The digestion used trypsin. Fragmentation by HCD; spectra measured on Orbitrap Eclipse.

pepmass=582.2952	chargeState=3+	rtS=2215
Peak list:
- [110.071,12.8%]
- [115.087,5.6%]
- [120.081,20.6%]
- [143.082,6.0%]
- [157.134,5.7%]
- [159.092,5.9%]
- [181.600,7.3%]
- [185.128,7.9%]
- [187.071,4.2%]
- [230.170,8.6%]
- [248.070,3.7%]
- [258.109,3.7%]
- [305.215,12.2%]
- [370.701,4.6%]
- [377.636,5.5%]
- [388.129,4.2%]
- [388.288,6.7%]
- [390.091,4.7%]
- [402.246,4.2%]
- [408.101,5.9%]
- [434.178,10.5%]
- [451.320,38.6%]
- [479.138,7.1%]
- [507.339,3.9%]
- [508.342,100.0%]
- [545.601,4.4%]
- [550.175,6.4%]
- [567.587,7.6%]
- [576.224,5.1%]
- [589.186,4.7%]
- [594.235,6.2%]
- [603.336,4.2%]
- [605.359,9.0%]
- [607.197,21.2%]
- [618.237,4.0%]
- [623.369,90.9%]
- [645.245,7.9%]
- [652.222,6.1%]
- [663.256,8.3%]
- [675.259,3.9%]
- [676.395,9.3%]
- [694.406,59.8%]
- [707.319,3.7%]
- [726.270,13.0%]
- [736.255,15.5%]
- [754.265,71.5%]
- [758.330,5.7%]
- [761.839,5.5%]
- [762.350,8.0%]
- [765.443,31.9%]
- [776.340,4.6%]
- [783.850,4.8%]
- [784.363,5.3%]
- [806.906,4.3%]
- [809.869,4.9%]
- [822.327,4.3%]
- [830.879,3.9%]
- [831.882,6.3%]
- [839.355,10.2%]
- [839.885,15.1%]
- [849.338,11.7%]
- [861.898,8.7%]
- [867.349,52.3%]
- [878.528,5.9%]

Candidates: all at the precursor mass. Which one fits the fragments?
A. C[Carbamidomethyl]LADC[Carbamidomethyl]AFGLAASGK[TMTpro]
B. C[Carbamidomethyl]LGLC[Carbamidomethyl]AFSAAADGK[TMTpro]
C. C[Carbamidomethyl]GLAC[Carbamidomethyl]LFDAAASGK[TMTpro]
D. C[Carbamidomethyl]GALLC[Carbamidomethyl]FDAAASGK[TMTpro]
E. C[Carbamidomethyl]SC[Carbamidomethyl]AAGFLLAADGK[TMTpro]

Answer: E
b and y ions matched: 2 for A, 5 for B, 2 for C, 2 for D and 13 for E.

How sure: confident
Ion assignments:
451.320,y1
508.342,y2
623.369,y3
694.406,y4
765.443,y5
878.528,y6
248.070,b2
408.101,b3
479.138,b4
550.175,b5
607.197,b6
754.265,b7
867.349,b8
605.359,y3-H2O
676.395,y4-H2O
390.091,b3-H2O
589.186,b6-H2O
736.255,b7-H2O
849.338,b8-H2O
726.270,a7
839.355,a8
115.087,AA-CO internal
143.082,AA internal
157.134,LA-CO internal
185.128,LA internal
187.071,AD internal
258.109,AAD internal
120.081,imm. F
305.215,intact tag